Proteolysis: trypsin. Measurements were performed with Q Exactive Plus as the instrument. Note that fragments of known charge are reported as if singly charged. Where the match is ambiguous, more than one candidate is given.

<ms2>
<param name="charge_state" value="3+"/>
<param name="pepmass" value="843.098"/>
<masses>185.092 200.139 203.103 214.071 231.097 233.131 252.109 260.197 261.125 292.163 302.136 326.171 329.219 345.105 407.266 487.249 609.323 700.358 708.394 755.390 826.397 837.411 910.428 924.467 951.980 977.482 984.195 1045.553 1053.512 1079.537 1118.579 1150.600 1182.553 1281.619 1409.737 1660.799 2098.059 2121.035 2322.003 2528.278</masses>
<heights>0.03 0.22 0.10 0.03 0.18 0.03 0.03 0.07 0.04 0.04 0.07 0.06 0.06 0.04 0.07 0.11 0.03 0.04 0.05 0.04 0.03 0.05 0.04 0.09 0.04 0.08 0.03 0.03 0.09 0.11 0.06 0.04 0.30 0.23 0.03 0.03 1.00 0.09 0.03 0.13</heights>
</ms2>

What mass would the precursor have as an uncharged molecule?
In daltons, 2526.272, from (m/z − 1.00728) × 3.

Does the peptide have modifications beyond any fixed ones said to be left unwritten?
Negative.

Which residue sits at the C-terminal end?
Lysine [K].

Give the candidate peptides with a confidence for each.
TEAKPVEISYKVEESEVSDFLK
ID confidence: 0.99

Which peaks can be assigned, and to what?
200.14: AK internal | 203.10: a(2) | 231.10: b(2) | 260.20: y(2) | 292.16: YK internal | 302.14: b(3) | 326.17: PVE internal | 407.27: y(3) | 609.32: y(5) | 708.39: y(6) | 755.39: b(7) | 924.47: y(8) | 1053.51: y(9) | 1118.58: b(10) | 1182.55: y(10) | 1281.62: y(11) | 2098.06: y(18) | 2121.04: b(19)

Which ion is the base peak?
Ion: y(18). m/z: 2098.059. Corresponds to the last 18 residues (PVEISYKVEESEVSDFLK), charge 1+.

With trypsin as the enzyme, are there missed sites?
missed=1; after K11.